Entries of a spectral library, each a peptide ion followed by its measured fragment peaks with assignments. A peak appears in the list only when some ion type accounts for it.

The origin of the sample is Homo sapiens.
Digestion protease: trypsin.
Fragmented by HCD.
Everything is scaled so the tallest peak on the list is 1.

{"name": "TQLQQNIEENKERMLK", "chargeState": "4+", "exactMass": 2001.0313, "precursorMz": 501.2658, "peakList": [[101.071,0.351,"imm(Q)"],[102.055,0.258,"imm(E)"],[129.102,0.677,"y_1-H2O"],[130.086,0.291,"y_1-NH3"],[147.113,0.464,"y_1"],[230.113,0.900,"b_2"],[242.149,0.212,"internal QL"],[343.198,0.260,"b_3"],[459.763,0.168,"y_7 2+"],[471.255,0.193,"b_4"],[515.281,0.149,"y_8-H2O 2+"],[524.285,0.296,"y_8 2+"],[579.800,0.516,"y_9-H2O 2+"],[588.805,1.000,"y_9 2+"],[645.348,0.389,"y_10 2+"],[676.383,0.169,"y_5"],[693.852,0.182,"y_11-NH3 2+"],[702.366,0.298,"y_11 2+"],[713.358,0.190,"b_6"],[757.388,0.145,"y_12-H2O 2+"],[757.884,0.416,"y_12-NH3 2+"],[766.395,0.246,"y_12 2+"],[821.913,0.146,"y_13-NH3 2+"],[822.415,0.182,"y_13-NH3 2+ 13C"]]}
Match probability: 0.99

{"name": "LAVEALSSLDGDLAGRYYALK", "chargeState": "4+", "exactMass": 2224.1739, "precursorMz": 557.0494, "peakList": [[129.102,0.169,"y_1-H2O"],[130.086,0.171,"y_1-NH3"],[143.118,0.059,"internal AV-CO"],[147.112,0.299,"y_1"],[157.133,0.194,"a_2"],[171.112,0.081,"internal AV"],[173.128,0.166,"internal LS-CO"],[185.128,0.202,"b_2"],[201.087,0.059,"internal EA"],[201.123,0.525,"internal LS"],[229.118,0.486,"internal VE"],[260.196,0.135,"y_2"],[288.082,0.126,"internal DGD"],[300.155,0.194,"internal AVE"],[331.232,0.054,"y_3"],[371.191,0.091,"internal AVEA"],[413.239,0.058,"b_4"],[456.281,0.056,"a_5"],[484.276,0.192,"b_5"],[527.806,0.144,"y_9 2+"],[585.318,0.054,"y_10 2+"],[597.362,0.098,"b_6"],[613.829,0.243,"y_11 2+"],[662.833,0.078,"y_12-NH3 2+"],[671.342,1.000,"y_12 2+"],[727.883,0.167,"y_13 2+"],[814.915,0.117,"y_15 2+"],[870.479,0.074,"y_7"],[941.515,0.086,"y_8"],[1341.674,0.058,"y_12"]]}
Match probability: 0.99

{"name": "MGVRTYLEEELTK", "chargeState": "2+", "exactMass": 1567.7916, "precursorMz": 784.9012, "peakList": [[102.055,0.197,"imm(E)"],[104.053,0.066,"imm(M)"],[129.102,0.440,"y_1-H2O"],[130.086,0.252,"y_1-NH3"],[136.076,0.174,"imm(Y)"],[147.113,0.529,"y_1"],[215.139,0.109,"internal LT"],[230.150,0.208,"y_2-H2O"],[248.160,0.823,"y_2"],[259.091,0.089,"internal EE"],[361.244,0.275,"y_3"],[444.237,0.063,"b_4"],[475.740,0.074,"b_8 2+"],[490.287,0.157,"y_4"],[540.263,0.241,"b_9 2+"],[604.784,0.247,"b_10 2+"],[619.329,0.116,"y_5"],[708.345,0.065,"b_6"],[711.849,0.116,"b_12 2+"],[748.368,0.063,"y_6"],[775.896,0.315,"precursor-H2O 2+"],[821.432,0.191,"b_7"],[950.473,0.317,"b_8"],[1051.519,0.076,"a_9"],[1079.516,0.427,"b_9"],[1125.557,0.070,"y_9"],[1180.569,0.140,"a_10"],[1208.560,1.000,"b_10"],[1293.648,0.215,"a_11"],[1321.643,0.484,"b_11"],[1394.694,0.077,"a_12"],[1404.681,0.087,"b_12-H2O"],[1422.693,0.246,"b_12"]]}
Match probability: 0.99

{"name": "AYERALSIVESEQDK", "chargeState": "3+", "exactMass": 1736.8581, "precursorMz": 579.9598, "peakList": [[101.071,0.295,"imm(Q)"],[102.055,0.270,"imm(E)"],[129.102,0.896,"y_1-H2O"],[130.086,0.362,"y_1-NH3"],[136.075,0.571,"imm(Y)"],[147.112,0.663,"y_1"],[173.128,0.226,"internal LS-CO"],[201.123,0.335,"internal LS"],[207.112,0.227,"a_2"],[229.118,0.240,"internal VE"],[262.139,0.222,"y_2"],[606.271,0.798,"y_5"],[717.299,0.270,"y_6-H2O"],[735.313,1.000,"y_6"],[752.385,0.187,"y_13 2+"],[773.393,0.552,"b_7-H2O"],[791.402,0.783,"b_7"],[834.380,0.629,"y_7"],[876.493,0.296,"a_8"],[904.487,0.893,"b_8"]]}
Match probability: 0.99